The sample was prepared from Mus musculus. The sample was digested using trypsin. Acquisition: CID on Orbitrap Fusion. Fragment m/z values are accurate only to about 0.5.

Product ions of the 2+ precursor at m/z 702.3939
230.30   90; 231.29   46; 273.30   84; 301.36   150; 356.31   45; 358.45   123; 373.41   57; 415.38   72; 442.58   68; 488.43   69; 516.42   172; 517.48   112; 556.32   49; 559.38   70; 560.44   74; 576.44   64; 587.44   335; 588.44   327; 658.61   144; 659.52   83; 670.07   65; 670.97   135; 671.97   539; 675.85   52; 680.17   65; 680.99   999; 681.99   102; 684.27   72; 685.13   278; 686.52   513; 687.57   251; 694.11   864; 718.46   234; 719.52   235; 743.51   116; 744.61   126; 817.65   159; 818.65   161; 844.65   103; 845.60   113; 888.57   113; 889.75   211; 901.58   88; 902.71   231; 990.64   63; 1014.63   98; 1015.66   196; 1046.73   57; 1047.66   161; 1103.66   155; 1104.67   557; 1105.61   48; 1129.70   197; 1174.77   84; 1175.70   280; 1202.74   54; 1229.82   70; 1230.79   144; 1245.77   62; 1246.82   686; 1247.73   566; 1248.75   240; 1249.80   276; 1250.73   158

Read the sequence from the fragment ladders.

The neutral mass is 1402.773 Da for the 2+ precursor at m/z 702.3939.

y ladder from the C-terminus, baseline water + proton = 19.018:
y? 560.44: +541.42 = a stretch that the mass alone does not identify
y? 718.46: +158.02 = a gap that could be A + S, or G + T
y? 817.65: +99.19 = V
y? 888.57: +70.92 = A
y? 1046.73: +158.16 = a gap that could be A + S, or G + T
y? 1103.66: +56.93 = G
Between the last y ion and the whole peptide (MH+): 300.12 = A with the terminal +229.16

Series: b; read from: N-terminus; start: a proton (1.007):
b1 301.36: +300.35 = A with the terminal +229.16
b2 358.45: +57.09 = G
b3 415.38: +56.93 = G
b4 516.42: +101.04 = T
b5 587.44: +71.02 = A
b6 686.52: +99.08 = V
b7 743.51: +56.99 = G
b8 844.65: +101.14 = T
b9 901.58: +56.93 = G
b10 1014.63: +113.05 = L/I
b12 1229.82: +215.19 = a gap that could be N + T, or Q + S
Final b -> MH+ less water: 155.95 = R

So far the sequence reads (tmt)-AGGTAVGTGL(215.19 Da)R, with masses in place of the unread parts. L stands for leucine or isoleucine, which have the same mass.

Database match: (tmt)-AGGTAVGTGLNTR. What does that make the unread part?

NT accounts for the 215.19 gap (calc. 215.091).
Its calculated mass is 1402.773 Da, and the precursor gives 1402.773.

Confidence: very high
Fragment annotation: a(1) = 273.30; b(1) = 301.36; b(2) = 358.45; y(3)-NH3 = 373.41; b(3) = 415.38; a(4) = 488.43; b(4) = 516.42; a(5) = 559.38; y(5) = 560.44; b(5) = 587.44; b(6) = 686.52; b(6) M+1 = 687.57; y(7) = 718.46; b(7) = 743.51; y(8) = 817.65; b(8) = 844.65; y(9) = 888.57; b(9) = 901.58; b(10) = 1014.63; y(11) = 1046.73; y(12) = 1103.66; b(12) = 1229.82